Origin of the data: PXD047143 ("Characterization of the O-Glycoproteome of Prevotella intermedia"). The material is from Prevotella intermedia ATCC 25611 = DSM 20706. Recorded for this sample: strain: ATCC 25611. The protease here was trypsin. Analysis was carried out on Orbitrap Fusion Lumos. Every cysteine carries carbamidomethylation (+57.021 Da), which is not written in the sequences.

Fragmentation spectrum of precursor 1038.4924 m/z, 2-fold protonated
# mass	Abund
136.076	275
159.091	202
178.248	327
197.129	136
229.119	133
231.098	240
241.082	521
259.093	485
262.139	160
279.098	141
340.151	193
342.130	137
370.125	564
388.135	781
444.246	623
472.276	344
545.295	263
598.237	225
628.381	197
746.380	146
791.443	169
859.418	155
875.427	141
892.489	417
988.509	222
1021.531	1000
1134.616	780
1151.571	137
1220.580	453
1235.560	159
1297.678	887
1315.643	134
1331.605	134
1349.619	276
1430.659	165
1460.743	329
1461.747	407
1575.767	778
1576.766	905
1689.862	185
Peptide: EEEIDYYIETYRPLDK
Confidence: 99%
Mods: none | Formula: C94H138N20O33 | Monoisotopic mass: 2074.9735 Da | Intensity explained: 70% | Bonds covered: 12 of 15 | Protein match: dTTP/UTP pyrophosphatase (maf, A0A2A6EKM1) | Protein positions: 136-151 | Protein's organism: Prevotella intermedia | Measured neutral mass: 2074.970 Da | Order not fixed by the main ion series: P13-L14, D15-K16
Fragment annotation:
ion	m/z
imm(Y)	136.076
internal ID	229.119
a2	231.098
b2-H2O	241.082
b2	259.093
y2	262.139
internal DY	279.098
b3-H2O	370.125
b3	388.135
y4	472.276
b5-H2O	598.237
y5	628.381
y6	791.443
y7	892.489
y8	1021.531
y9	1134.616
y10	1297.678
y11	1460.743
y11 iso1	1461.747
y12	1575.767
y12 iso1	1576.766